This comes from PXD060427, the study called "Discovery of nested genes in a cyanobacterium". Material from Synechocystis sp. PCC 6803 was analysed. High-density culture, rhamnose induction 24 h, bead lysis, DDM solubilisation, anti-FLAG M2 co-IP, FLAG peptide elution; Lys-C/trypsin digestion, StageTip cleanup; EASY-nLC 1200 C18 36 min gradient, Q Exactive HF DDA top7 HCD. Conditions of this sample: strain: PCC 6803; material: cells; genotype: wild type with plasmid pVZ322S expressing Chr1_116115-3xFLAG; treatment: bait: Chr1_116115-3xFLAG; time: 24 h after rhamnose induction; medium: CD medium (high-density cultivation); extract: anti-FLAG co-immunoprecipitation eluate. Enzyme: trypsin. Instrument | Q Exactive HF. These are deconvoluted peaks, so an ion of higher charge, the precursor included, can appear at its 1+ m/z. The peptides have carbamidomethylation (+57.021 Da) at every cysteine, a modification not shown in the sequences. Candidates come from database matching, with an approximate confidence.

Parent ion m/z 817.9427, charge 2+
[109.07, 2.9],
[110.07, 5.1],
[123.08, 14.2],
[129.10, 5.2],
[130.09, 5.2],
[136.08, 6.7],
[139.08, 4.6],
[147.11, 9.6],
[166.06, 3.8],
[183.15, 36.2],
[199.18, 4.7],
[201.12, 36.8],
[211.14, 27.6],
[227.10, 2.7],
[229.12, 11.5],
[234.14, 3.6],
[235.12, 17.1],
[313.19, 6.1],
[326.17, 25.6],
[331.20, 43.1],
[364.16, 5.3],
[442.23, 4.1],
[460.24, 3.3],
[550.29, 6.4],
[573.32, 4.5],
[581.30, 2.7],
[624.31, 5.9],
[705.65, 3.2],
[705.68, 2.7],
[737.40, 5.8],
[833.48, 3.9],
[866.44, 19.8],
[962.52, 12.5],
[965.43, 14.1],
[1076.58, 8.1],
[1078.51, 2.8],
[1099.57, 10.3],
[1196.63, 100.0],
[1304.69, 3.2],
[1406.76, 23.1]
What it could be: {"DIPLPHEFILEPSK": "secure, 99%"}
Elemental formula: C77H119N17O22
Calculated monoisotopic mass: 1633.8716 Da
Bond coverage: 11 of 13
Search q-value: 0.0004
Protein match: Photosystem I P700 chlorophyll a apoprotein A1 (psaA, P29254)
Taxon: Synechocystis sp.
Observed mass: 1633.871 Da
Identified fragments:
m/z 110.07: imm(H)
m/z 129.10: y1-18
m/z 130.09: y1-17
m/z 147.11: y1
m/z 183.15: internal IP-28
m/z 201.12: a2
m/z 211.14: internal IP
m/z 227.10: internal EP
m/z 229.12: b2
m/z 234.14: y2
m/z 235.12: internal PH
m/z 313.19: y3-18
m/z 326.17: b3
m/z 331.20: y3
m/z 364.16: internal PHE
m/z 442.23: y4-18
m/z 460.24: y4
m/z 550.29: y9(2+)
m/z 573.32: y5
m/z 624.31: internal PHEFI
m/z 737.40: internal PHEFIL
m/z 833.48: y7
m/z 962.52: y8
m/z 1099.57: y9
m/z 1196.63: y10
m/z 1304.69: b11
m/z 1406.76: y12